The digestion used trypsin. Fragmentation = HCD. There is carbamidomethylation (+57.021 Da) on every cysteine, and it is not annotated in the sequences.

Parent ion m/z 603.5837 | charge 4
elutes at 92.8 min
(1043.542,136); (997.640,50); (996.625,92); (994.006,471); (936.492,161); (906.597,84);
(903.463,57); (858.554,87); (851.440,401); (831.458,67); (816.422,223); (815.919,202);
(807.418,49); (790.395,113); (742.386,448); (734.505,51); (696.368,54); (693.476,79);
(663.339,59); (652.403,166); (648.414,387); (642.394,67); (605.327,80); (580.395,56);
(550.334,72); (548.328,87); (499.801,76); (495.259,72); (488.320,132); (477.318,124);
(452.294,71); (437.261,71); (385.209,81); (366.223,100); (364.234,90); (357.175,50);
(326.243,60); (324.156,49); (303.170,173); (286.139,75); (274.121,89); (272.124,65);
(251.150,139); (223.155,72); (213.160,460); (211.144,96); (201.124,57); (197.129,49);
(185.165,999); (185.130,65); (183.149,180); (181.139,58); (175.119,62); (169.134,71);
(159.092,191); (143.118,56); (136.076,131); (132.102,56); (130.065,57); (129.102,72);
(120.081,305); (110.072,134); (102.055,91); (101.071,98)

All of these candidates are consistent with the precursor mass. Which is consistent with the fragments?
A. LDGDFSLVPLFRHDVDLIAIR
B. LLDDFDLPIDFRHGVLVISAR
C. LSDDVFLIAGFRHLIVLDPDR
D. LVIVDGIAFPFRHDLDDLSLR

Which one? D, LVIVDGIAFPFRHDLDDLSLR. Ion matches (b and y): 2 for A, 1 for B, 3 for C and 12 for D.

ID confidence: 99%
Interpreted peaks: {"imm. H": 110.072, "imm. F": 120.081, "y1+": 175.119, "internal-IA": 185.130, "a2+": 185.165, "internal-LS": 201.124, "b2+": 213.160, "internal-VDG": 272.124, "internal-DGI": 286.139, "b3+": 326.243, "internal-DGIA": 357.175, "internal-IVDG": 385.209, "y4+": 488.320, "y12+++": 495.259, "y12++": 742.386, "y13++": 815.919, "y13++ 13C": 816.422, "y7+": 831.458, "y14++": 851.440, "y16++": 936.492, "y17++": 994.006, "y18++": 1043.542}